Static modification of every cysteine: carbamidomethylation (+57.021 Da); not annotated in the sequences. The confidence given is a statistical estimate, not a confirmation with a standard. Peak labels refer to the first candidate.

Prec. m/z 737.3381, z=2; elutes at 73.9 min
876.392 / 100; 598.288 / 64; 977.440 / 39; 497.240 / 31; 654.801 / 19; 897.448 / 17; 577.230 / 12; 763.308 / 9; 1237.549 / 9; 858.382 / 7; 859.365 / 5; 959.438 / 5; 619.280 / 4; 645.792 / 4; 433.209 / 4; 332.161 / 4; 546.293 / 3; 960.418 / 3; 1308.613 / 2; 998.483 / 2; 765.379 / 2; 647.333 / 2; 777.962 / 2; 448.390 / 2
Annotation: y4 (497.240), y5 +T (598.288), y7 +WI (897.448), b5 (577.230), b6 +W (763.308), b7 +I (876.392), b8 +T (977.440), b10 +PY (1237.549), b7-H2O (858.382), b7-NH3 (859.365), b8-H2O (959.438), b8-NH3 (960.418), int. PYA (332.161), int. TPYA (433.209)
Top candidate: M(ox)VNDTWITPYAF
Match confidence: 99%
Modified residues: oxidation on M1
Error: -2.0 ppm
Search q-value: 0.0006
Protein's organism: Plasmodium falciparum
Order not fixed by the main ion series: M1-T5, P9-Y10, A11-F12

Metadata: Species sampled: Plasmodium falciparum 3D7. Proteins were proteolysed with trypsin. Which instrument and fragmentation? Orbitrap Fusion Lumos and CID.